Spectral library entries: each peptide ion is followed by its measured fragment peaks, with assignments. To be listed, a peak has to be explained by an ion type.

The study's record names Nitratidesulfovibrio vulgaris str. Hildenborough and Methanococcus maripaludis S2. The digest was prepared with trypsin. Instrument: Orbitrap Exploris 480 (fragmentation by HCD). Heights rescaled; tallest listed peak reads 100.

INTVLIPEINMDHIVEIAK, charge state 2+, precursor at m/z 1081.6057
129.1026	3	y1-H2O
201.1233	3	y2-NH3
213.1603	3	int VL
216.0986	4	int NT
218.1507	3	y2
227.1765	3	int LI
228.1347	8	b2
297.1557	5	int NTV-H2O
311.1718	14	b3-H2O
314.2082	8	y3-NH3
315.1671	10	int NTV
324.2298	3	int LIP
326.2452	4	int VLI
329.1827	19	b3
400.2553	4	a4
410.2398	20	b4-H2O
411.2276	8	b4-NH3
427.2943	4	int TVLI
428.2509	45	b4
442.2665	6	y4-H2O
460.2795	2	y4
513.3402	10	a5
523.3251	26	b5-H2O
524.3145	14	b5-NH3
541.3354	38	b5
559.3472	3	y5
626.4217	3	a6
636.4097	11	b6-H2O
637.3982	9	b6-NH3
654.4200	8	b6
754.8954	17	y13++
809.4959	9	y7
811.4384	5	y14++
924.5143	2	y8
1169.6084	6	y10
1282.6774	4	y11
1411.7194	3	y12
1490.7736	5	b13
1491.7777	5	b13 M+1
1508.7821	100	y13
1621.8646	10	y14
Confidence: secure

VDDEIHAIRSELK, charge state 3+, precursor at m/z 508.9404
102.0553	3	imm E
110.0716	13	imm H
129.1027	11	y1-H2O
130.0865	6	y1-NH3
147.1134	11	y1
187.1085	13	a2
215.1033	10	b2
231.0625	6	int DD
245.0798	6	int DE
251.1516	3	int IH
260.1980	13	y2
330.1314	4	b3
360.1053	15	int DDE
408.7538	3	y7++
437.5764	3	y11+++
468.2770	3	y8-H2O++
468.7696	3	y8-NH3++
477.2829	40	y8++
533.8237	15	y9++
589.3416	7	y10-H2O++
598.3459	17	y10++
632.3768	6	y5
646.8524	3	y11-H2O++
647.3601	5	y11-H2O++ M+1
655.8594	46	y11++
704.3685	10	y12-H2O++
704.8657	10	y12-NH3++
713.3721	100	y12++
745.4564	9	y6
816.4980	28	y7
953.5572	24	y8
1066.6335	3	y9
Confidence: secure

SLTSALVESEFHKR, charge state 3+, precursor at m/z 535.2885
102.0554	2	imm E
120.0811	2	imm F
157.1338	4	int AL-CO
159.0769	2	int SA
161.0930	4	int TS-CO
171.0771	7	int TS-H2O
173.1290	100	a2
175.1196	10	y1
185.1300	5	int AL
185.1655	5	int LV-CO
189.0876	5	int TS
201.1241	27	b2
213.1608	3	int LV
215.1407	3	int LT
229.1196	2	int VE
242.1143	16	int TSA-H2O
260.1253	14	int TSA
272.1613	7	int SAL
294.1764	2	y4++
302.1727	4	b3
303.2149	5	y2
373.2095	12	int LTSA
402.2120	5	y6++
440.2755	7	y3
442.2330	2	b5-H2O
457.7310	4	y7-H2O++
466.7348	7	y7++
516.2697	18	y8++
529.2827	9	precursor-H2O+++
555.3170	3	b6-H2O
572.8118	17	y9++
587.3436	11	y4
608.3302	20	y10++
642.8427	2	y11-H2O++
651.8458	22	y11++
654.3884	2	b7-H2O
693.3637	5	y12-H2O++
702.3697	47	y12++
716.3857	8	y5
803.4193	27	y6
914.4509	4	y7-H2O
932.4620	54	y7
1031.5314	33	y8
1144.6151	8	y9
Confidence: secure

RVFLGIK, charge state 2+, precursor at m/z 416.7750
101.1075	2	imm K
120.0812	5	imm F
129.1024	59	y1-H2O
130.0864	42	y1-NH3
147.1130	59	y1
260.1981	6	y2
287.1795	3	b5++
317.2187	6	y3
403.2456	12	b3
407.7684	4	precursor-H2O++
430.2987	2	y4
488.3337	6	a4
516.3325	9	b4
556.3266	7	b5-NH3
573.3516	100	b5
658.4413	78	a6
669.4122	2	b6-NH3
686.4370	48	b6
Confidence: probable

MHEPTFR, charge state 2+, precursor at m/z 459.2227
104.0534	11	imm M
110.0718	17	imm H
120.0814	5	imm F
158.0929	4	y1-NH3
175.1197	26	y1
239.1159	7	int HE-CO
241.1128	13	a2
249.0981	4	int HE-H2O
267.1097	15	int HE
269.1077	63	b2
305.1629	3	y2-NH3
380.1396	3	b3-H2O
393.6996	35	y6++
398.1497	23	b3
502.2767	4	y4-H2O
503.2679	6	y4-NH3
520.2899	100	y4
631.3234	11	y5-H2O
649.3329	58	y5
786.3937	17	y6
Confidence: secure